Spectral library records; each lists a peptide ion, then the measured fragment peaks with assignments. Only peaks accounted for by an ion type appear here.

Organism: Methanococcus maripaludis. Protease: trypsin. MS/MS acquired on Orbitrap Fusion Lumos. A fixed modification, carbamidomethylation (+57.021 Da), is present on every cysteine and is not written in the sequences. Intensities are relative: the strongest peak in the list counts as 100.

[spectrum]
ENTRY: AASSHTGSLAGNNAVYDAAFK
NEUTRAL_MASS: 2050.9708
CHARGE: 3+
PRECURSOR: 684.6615
|mass|Relative|annotation|
|---|---|---|
|120.0796|11|immonium F|
|136.0743|7|immonium Y|
|147.1114|10|y1+|
|258.1070|7|internal DAA|
|294.1794|26|y2+|
|350.1333|10|internal YDA|
|365.2166|15|y3+|
|421.1708|9|internal YDAA|
|436.2536|23|y4+|
|454.2028|9|b5+|
|527.2534|7|a6+|
|551.2794|21|y5+|
|555.2498|7|b6+|
|576.2571|13|b13-NH3++|
|584.7681|18|b13++|
|611.7759|13|b14-NH3++|
|620.2874|29|b14++|
|678.9875|6|parent-NH3+++|
|681.2922|14|b8-H2O+|
|699.3043|23|b8+|
|714.3430|100|y6+|
|784.3916|7|a9+|
|794.3753|26|b9-H2O+|
|812.3875|30|b9+|
|813.4097|83|y7+|
|883.4240|29|b10+|
|884.4419|35|y8+|
|940.4445|19|b11+|
|998.4889|14|y9+|
|1054.4834|14|b12+|
|1152.5233|10|y11-NH3+|
|1169.5476|9|y11+|
ID confidence: almost certain

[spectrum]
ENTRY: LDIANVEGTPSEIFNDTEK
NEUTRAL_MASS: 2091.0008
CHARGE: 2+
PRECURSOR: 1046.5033
|mass|Relative|annotation|
|---|---|---|
|186.0872|8|internal AN|
|201.1225|15|a2+|
|229.1170|29|b2+|
|258.1438|8|y2-H2O+|
|299.1700|9|internal IAN|
|300.1547|17|internal DIA|
|314.1325|16|internal PSE|
|342.2010|24|b3+|
|377.2006|11|y3+|
|413.2373|10|b4+|
|414.1986|9|internal DIAN|
|415.1800|8|internal TPSE|
|427.2156|11|internal PSEI|
|492.2283|16|y4+|
|510.2541|10|b5-NH3+|
|527.2758|10|b5+|
|606.2726|17|y5+|
|753.3384|37|y6+|
|866.4220|15|y7+|
|1162.5312|10|y10-NH3+|
|1179.5492|100|y10+|
|1280.5894|11|y11+|
|1320.5945|7|y12-NH3+|
|1337.6194|39|y12+|
|1448.6464|14|y13-H2O+|
|1466.6572|57|y13+|
|1565.7197|11|y14+|
ID confidence: almost certain

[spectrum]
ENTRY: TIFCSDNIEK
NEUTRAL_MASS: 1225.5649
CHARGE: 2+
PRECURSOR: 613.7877
|mass|Relative|annotation|
|---|---|---|
|86.0958|5|immonium L/I|
|102.0541|2|immonium E|
|120.0800|15|immonium F|
|129.1013|6|y1-H2O+|
|130.0858|3|y1-NH3+|
|147.1123|6|y1+|
|187.1434|100|a2+|
|215.1386|19|b2+|
|258.1450|5|y2-H2O+|
|276.1552|4|y2+|
|308.1044|6|internal FC|
|389.2374|3|y3+|
|503.2833|4|y4+|
|506.7220|8|y8++|
|618.3077|2|y5+|
|705.3427|17|y6+|
|865.3714|17|y7+|
|1012.4434|37|y8+|
ID confidence: almost certain